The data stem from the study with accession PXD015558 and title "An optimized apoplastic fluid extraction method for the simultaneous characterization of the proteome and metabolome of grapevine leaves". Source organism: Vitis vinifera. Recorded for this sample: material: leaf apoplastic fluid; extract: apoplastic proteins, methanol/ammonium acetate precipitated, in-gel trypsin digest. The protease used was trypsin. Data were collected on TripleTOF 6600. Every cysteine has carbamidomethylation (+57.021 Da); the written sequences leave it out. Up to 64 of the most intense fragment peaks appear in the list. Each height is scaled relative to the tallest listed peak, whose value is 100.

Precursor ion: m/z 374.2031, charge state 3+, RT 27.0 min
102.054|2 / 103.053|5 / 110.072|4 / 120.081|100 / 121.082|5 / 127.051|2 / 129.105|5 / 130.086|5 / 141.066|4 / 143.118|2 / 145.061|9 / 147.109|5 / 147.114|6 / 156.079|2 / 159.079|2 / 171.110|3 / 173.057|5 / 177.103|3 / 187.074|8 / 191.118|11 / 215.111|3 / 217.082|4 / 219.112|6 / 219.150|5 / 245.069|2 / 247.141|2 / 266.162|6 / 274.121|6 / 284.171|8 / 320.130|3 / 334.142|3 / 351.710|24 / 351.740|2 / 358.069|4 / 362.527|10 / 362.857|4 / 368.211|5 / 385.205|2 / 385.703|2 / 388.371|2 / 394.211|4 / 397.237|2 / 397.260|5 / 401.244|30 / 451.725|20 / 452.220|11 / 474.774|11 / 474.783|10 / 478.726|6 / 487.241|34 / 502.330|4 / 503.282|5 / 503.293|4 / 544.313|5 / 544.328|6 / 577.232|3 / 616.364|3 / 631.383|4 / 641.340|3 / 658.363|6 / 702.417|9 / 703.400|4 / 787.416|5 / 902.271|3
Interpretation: DGFVAELNKK
Chance of being right: 0.99
Modified residues: none
Chemical formula: C50H81N13O16
Mass error: -4.4 ppm
Bonds covered: 7 of 9
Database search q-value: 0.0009
Source protein: Basic secretory protease (CK203_023804, A0A438E9W8)
Position in protein: 188-197
Protein's organism: Vitis vinifera
Neutral mass: 1119.587 Da
Explained peaks: 102.054 [immonium E], 120.081 [immonium F], 121.082 [immonium F isotope], 129.105 [y1-H2O], 130.086 [y1-NH3], 143.118 [int VA-CO], 145.061 [a2], 147.114 [y1], 171.110 [int VA], 173.057 [b2], 219.150 [int FV-CO], 247.141 [int FV], 320.130 [b3], 351.710 [y6++], 368.211 [parent-H2O+++], 401.244 [y7++], 474.783 [y8++], 502.330 [y4], 503.293 [y9++], 631.383 [y5], 702.417 [y6]